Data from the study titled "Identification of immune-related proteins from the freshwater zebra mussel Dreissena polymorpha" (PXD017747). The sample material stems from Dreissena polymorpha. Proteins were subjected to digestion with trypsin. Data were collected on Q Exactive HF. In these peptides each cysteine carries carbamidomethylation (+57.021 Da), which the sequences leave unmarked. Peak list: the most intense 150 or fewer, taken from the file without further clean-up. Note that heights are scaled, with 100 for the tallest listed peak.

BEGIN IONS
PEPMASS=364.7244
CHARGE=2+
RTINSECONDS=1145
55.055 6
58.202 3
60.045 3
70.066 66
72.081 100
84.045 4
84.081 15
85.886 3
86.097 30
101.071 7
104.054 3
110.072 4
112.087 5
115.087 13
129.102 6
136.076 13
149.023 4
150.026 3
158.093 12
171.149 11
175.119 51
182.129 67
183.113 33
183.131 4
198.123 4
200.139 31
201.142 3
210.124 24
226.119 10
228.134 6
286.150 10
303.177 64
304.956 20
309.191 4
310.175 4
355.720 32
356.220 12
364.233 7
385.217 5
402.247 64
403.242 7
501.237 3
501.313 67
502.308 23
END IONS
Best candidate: unknown
Neutral mass: 727.434 Da